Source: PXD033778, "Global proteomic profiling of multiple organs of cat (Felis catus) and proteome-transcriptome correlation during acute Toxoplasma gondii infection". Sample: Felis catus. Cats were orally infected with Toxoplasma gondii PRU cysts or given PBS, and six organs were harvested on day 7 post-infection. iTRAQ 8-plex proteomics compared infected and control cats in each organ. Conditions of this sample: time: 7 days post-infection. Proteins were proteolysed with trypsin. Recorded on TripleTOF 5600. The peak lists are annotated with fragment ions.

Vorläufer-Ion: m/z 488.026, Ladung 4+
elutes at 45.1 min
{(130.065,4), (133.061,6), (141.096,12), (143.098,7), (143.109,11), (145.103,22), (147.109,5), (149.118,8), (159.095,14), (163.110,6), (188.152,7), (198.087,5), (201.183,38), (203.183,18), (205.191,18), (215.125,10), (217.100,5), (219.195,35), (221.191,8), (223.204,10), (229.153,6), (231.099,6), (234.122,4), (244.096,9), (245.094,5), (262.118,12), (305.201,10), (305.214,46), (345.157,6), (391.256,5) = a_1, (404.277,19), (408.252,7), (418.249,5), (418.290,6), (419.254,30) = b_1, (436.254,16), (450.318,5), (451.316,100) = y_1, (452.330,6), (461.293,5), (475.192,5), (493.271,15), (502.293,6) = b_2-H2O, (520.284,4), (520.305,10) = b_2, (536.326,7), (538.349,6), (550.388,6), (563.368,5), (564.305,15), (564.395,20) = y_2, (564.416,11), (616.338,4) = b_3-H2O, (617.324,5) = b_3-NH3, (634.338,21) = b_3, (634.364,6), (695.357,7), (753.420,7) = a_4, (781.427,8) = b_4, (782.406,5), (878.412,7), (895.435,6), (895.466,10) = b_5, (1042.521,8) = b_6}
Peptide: [iTRAQ8plex]-NTNFNFTELLK[iTRAQ8plex]
Estimated confidence: confident
Modified residues: an iTRAQ 8-plex tag on the N-terminus and an iTRAQ 8-plex tag on K11 | Formula: C75[13C]14H141N21[15N]2O25 | Calculated mass: 1948.0879 Da | Backbone bonds with an ion: 8 of 10 | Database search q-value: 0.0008 | Precursor neutral mass: 1948.075 Da | Residues the ladder does not order: T7-L9